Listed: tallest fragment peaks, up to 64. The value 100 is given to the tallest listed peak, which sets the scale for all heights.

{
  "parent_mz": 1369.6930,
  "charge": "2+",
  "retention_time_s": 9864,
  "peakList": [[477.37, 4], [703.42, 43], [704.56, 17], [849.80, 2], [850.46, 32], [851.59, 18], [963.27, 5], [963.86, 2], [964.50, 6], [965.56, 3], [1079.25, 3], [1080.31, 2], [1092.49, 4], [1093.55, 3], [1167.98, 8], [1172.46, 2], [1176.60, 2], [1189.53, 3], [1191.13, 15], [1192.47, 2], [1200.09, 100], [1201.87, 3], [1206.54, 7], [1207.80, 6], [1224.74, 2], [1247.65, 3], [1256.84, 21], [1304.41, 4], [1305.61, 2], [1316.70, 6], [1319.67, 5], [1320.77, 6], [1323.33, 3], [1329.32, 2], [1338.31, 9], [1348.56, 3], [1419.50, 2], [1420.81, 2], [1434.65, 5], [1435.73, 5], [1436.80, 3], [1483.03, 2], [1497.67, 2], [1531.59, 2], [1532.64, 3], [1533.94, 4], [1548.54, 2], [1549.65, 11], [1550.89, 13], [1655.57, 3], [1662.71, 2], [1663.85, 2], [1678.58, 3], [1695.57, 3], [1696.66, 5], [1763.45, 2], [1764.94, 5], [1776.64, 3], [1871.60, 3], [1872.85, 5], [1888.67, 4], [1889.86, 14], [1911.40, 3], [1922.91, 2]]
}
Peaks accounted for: 477.37 y2 +TK(+229.16); 703.42 y4 +PE; 850.46 y5 +F; 1092.49 y7 +EI; 1206.54 y8 +N; 1319.67 y9 +L; 1434.65 y10 +D; 1549.65 y11 +D; 1662.71 y12 +I; 1304.41 b11; 1419.50 b12 +D; 1888.67 b16; 1531.59 y11-H2O; 1172.46 b10-NH3; 704.56 y4 13C; 851.59 y5 13C; 1093.55 y7 13C; 1435.73 y10 13C; 1663.85 y12 13C
Match: NIIPFDQM(+15.99)TIDDLNEIFPETK(+229.16)
Match confidence: 95%
Theoretical neutral mass: 2737.3723 Da
Explained intensity: 36%
Backbone bonds with an ion: 9 of 20
Species: Mus musculus
Precursor neutral mass: 2737.371 Da

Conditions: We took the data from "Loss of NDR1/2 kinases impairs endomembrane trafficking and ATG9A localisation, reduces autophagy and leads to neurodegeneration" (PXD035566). Organism(s): Mus musculus. Sample conditions: strain: C57BL/6J background; material: hippocampus; time: postnatal day 20; extract: total proteome (phospho-enrichment flow-through), high-pH reversed-phase fraction; tmt mix: 5 control and 5 Ndr1/2 double knockout hippocampi; fraction: high-pH fraction 4. Protease for the digest: trypsin. Fragmentation: CID; instrument: Orbitrap Eclipse. Fragment m/z values are accurate only to about 0.5.